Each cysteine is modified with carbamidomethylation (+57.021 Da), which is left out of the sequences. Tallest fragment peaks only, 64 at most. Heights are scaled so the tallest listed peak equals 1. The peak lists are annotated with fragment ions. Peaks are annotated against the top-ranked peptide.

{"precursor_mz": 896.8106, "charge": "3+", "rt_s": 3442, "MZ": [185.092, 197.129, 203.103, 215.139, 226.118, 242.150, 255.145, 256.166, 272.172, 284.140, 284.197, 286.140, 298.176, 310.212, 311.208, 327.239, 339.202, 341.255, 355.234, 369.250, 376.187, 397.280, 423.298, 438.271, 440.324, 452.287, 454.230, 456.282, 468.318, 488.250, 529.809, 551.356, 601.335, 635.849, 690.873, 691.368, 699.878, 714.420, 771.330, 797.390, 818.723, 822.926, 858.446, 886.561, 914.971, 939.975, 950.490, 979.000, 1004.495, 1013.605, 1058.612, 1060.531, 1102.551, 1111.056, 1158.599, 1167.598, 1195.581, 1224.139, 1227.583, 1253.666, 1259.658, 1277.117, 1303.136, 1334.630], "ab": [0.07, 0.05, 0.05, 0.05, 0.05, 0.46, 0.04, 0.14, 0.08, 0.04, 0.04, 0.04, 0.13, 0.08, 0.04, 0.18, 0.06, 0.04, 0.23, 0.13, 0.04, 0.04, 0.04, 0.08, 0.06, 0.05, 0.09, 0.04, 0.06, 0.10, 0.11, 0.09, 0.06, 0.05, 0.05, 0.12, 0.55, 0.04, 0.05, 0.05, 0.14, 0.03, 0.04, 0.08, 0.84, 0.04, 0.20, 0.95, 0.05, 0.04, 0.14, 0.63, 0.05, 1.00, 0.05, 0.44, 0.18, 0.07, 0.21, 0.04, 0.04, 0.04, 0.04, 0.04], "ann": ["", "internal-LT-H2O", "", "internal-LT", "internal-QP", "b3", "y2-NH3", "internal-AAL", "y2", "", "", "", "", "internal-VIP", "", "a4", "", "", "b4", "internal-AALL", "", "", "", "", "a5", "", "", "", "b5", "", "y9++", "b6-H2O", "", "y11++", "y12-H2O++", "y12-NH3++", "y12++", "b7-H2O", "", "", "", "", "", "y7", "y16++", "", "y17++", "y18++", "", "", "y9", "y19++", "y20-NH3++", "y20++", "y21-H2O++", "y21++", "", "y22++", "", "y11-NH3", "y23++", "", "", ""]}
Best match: VAALLTYGAPFADQPDGDRFVVIPR
Probability correct: 0.99
Competing matches: none
Formula: C124H190N32O35
Precursor mass error: +1.1 ppm
Matched intensity: 78%
Cleavages seen: 13 of 24
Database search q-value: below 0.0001
Observed mass: 2687.410 Da
Residues the ladder does not order: V1-A2, P10-D13, P15-D16, G17-D18, R19-I23, P24-R25

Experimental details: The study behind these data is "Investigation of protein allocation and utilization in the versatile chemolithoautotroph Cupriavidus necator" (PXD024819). Species: Cupriavidus necator H16. Sample conditions: strain: H16 (DSM 428); genome: GCA_000009285.2; material: whole cells; setting: chemostat steady state; medium: minimal medium, ammonium limitation (fructose carbon source); dilution rate: 0.25 per hour. Digestion: trypsin. How were the spectra acquired? On Q Exactive HF, using HCD.